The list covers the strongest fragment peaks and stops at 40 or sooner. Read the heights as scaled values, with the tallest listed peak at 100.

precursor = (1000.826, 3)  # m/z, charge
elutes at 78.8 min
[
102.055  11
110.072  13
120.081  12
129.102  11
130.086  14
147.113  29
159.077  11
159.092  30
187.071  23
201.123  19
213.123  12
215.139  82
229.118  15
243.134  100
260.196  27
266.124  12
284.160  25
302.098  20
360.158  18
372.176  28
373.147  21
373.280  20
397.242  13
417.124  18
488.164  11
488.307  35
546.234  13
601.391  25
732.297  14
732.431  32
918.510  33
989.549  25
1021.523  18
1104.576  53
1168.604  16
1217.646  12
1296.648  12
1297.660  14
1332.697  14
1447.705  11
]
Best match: LEEASLLHQFQADADDIDAWMLDILK
Est. probability: 0.99
Mods: none; Theoretical neutral mass: 2999.4586 Da; Share of listed intensity explained: 91%; Protein match: Spectrin beta chain, non-erythrocytic 1 (SPTBN1, Q01082); Residues: 740-765; Taxon: Homo sapiens; Order not shown by the fragments: L1-E2, A4-Q9, A12-A14, D16-I17
Ion assignments:
  243.13 b2
  215.14 a2
  1104.58 y9
  488.31 y4
  918.51 y7
  732.43 y6
  159.09 W immonium
  147.11 y1
  372.18 b3
  260.20 y2
  601.39 y5
  989.55 y8
  187.07 AD internal
  373.15 DAW internal
  302.10 DAD internal
  373.28 y3
  201.12 SL internal
  417.12 DADD internal
  1021.52 b9
  360.16 MLD internal
  1168.60 b10
  229.12 DI internal
  1297.66 b11 13C
  130.09 y1-NH3
  1332.70 y11
  110.07 H immonium
  546.23 WMLD internal
  1296.65 b11
  120.08 F immonium
  266.12 HQ internal
  129.10 y1-H2O
  159.08 AS internal
  1447.71 y12
  102.06 E immonium

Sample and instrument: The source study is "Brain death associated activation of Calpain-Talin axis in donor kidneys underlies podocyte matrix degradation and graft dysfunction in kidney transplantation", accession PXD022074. This sample is of Homo sapiens origin. Conditions of this sample: run type: fraction series; material: kidney cortex biopsy, pooled; fraction: gel slice 04. Enzyme: trypsin. The measurements were made on Q Exactive HF.